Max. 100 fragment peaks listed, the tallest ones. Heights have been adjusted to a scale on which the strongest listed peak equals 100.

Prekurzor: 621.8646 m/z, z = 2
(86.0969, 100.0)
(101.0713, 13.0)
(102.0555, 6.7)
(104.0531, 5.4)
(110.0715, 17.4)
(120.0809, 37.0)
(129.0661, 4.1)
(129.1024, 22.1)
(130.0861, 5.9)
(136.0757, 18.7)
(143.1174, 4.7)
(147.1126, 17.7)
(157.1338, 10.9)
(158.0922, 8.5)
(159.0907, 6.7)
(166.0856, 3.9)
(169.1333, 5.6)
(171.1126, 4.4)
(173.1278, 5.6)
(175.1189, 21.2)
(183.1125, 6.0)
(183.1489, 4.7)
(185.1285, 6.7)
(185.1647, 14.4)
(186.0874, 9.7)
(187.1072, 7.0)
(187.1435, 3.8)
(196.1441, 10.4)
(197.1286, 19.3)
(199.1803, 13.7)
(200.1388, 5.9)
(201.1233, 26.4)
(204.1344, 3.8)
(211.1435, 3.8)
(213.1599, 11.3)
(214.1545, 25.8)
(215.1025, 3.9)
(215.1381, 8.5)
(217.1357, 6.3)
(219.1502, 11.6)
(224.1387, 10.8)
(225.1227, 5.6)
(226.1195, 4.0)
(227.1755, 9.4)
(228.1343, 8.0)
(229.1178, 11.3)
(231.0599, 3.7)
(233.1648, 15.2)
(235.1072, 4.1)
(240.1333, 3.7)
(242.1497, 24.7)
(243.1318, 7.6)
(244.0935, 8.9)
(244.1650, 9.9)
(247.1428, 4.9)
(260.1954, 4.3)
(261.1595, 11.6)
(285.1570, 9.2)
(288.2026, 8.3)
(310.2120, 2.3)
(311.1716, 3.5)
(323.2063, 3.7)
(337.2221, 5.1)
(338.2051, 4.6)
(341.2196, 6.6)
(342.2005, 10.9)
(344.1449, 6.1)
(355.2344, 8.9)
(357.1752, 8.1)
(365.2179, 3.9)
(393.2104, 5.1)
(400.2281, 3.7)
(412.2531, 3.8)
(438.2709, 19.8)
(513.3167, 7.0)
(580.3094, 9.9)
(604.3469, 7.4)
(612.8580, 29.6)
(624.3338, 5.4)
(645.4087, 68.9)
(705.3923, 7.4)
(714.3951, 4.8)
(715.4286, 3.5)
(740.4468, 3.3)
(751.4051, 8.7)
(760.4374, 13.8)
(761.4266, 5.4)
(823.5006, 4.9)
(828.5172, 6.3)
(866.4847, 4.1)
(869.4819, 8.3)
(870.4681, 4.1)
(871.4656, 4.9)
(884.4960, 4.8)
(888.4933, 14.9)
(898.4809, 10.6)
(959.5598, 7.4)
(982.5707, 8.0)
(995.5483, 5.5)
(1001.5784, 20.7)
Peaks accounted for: y(1) = 175.1189; y(2) = 288.2026; y(5) = 645.4087; y(5)²⁺ = 323.2063; y(6) = 760.4374; y(7) = 888.4933; y(8) = 1001.5784; b(2) = 242.1497; b(3) = 355.2344; y(1)-NH3 = 158.0922; y(7)-NH3 = 871.4656; b(2)-H2O = 224.1387; b(2)-NH3 = 225.1227; b(3)-H2O = 337.2221; b(3)-NH3 = 338.2051; b(5)-H2O = 580.3094; a(1) = 101.0713; a(2) = 214.1545; precursor-H2O²⁺ = 612.8580; LL-CO internal = 199.1803; LL internal = 227.1755; FI-CO internal = 233.1648; QD internal = 244.0935; FI internal = 261.1595; LQD internal = 357.1752; imm. L/I = 86.0969; imm. F = 120.0809
Candidate: QLLQDPFILR
Estimated probability: 99%
Mods: none
Elemental formula: C58H95N15O15
Precursor error: +1.2 ppm
Share of listed intensity explained: 48%
Bond coverage: 6 of 9
Protein match: mitogen-activated protein kinase kinase (PSYICH_LOCUS10149, A0A9P0CZN9)
Position in protein: 355-364
Precursor neutral mass: 1241.715 Da

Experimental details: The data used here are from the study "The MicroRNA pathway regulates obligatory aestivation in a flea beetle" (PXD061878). organism=Psylliodes chrysocephalus. Proteins were cut into peptides with trypsin. The instrument in this experiment was Q Exactive; ions were fragmented by HCD.